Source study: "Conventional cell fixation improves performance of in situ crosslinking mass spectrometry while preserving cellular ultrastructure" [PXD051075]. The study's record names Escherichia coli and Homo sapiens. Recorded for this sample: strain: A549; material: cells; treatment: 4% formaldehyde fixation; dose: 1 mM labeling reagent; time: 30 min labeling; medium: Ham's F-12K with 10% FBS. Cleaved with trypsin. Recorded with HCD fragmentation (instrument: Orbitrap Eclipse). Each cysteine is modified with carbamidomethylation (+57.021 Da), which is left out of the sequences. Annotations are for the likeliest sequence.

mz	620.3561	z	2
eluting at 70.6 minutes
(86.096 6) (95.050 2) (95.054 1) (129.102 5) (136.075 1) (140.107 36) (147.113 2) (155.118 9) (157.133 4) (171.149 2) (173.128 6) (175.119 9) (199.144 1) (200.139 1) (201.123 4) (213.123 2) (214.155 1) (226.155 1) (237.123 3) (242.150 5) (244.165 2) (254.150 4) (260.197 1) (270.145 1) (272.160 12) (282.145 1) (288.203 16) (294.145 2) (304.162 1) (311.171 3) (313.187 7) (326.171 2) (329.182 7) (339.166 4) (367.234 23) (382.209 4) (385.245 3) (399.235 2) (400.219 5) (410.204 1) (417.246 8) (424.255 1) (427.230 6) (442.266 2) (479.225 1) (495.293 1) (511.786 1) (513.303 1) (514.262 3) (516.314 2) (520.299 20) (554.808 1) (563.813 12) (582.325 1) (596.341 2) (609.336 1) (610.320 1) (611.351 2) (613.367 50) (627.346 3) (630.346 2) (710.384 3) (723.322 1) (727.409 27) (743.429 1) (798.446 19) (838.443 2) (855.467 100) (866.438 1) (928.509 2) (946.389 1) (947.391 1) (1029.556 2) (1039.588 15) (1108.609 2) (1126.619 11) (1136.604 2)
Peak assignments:
y1 175.12
y2 288.20
y7 798.45
y8 855.47
b2 199.14
b4 385.25
b5 442.27
y8-NH3 838.44
b4-H2O 367.23
b5-H2O 424.26
a2 171.15
parent-H2O++ 611.35
PQPS internal 410.20
Imm-L/I 86.10
Peptide call: VVVSGTPQPSLR (0.90)
Chemical formula: C54H94N16O17
Theoretical neutral mass: 1238.6983 Da
Intensity explained: 36%
Bonds covered: 5 of 11
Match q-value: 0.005
Observed mass: 1238.698 Da
Likely interfering peptide: LPTGQISGPEIK, charge 2, m/z 620.35; its peaks: y1 147.11, y2 260.20, y6 630.35, y7 743.43, y9 928.51, y10 1029.56